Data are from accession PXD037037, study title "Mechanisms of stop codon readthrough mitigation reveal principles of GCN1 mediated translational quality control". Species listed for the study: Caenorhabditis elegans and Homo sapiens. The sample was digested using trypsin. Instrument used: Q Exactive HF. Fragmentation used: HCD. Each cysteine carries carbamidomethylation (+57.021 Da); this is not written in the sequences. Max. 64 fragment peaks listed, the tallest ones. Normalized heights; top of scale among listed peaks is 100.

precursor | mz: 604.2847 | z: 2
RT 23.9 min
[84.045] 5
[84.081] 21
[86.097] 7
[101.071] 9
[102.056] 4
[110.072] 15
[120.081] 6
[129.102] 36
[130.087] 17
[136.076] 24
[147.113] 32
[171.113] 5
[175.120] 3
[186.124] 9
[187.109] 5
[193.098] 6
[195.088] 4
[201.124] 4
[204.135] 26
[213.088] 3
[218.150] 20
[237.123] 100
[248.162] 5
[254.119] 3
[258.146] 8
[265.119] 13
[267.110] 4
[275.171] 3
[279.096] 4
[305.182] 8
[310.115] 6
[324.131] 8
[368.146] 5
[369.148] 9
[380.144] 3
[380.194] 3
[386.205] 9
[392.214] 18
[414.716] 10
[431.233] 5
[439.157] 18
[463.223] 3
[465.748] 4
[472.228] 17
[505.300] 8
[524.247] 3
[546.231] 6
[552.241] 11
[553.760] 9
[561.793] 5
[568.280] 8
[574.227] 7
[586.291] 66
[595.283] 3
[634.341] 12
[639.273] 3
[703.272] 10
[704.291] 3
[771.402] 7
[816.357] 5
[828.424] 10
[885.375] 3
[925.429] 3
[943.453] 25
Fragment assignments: E-H2O immonium (84.045); K-NH3 immonium (84.081); L/I immonium (86.097); E immonium (102.056); H immonium (110.072); y1-H2O (129.102); y1-NH3 (130.087); Y immonium (136.076); y1 (147.113); y2-H2O (186.124); y2-NH3 (187.109); int(GH) (195.088); int(IS) (201.124); y2 (204.135); a2 (237.123); b2 (265.119); int(HE) (267.110); int(YD) (279.096); y3 (305.182); int(DGH) (310.115); int(GHE) (324.131); b3 (380.144); int(HEI) (380.194); y7(2+) (386.205); y4 (392.214); y8(2+) (414.716); int(DGHE) (439.157); y9-H2O(2+) (463.223); y9(2+) (472.228); y5 (505.300); a5 (546.231); y10(2+) (553.760); b5 (574.227); precursor-H2O(2+) (595.283); y6 (634.341); b6 (703.272); y7 (771.402); b7 (816.357); y8 (828.424); b8-H2O (885.375); y9-H2O (925.429); y9 (943.453)
Candidate sequences:
* TYDGHEISTGK | 99%
Modified residues: none
Formula: C51H78N14O20
Calculated monoisotopic mass: 1206.5517 Da
Share of listed intensity explained: 74%
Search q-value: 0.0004
Source protein: RRM domain-containing protein (hrpr-1, Q9NLD1)
Species: Caenorhabditis elegans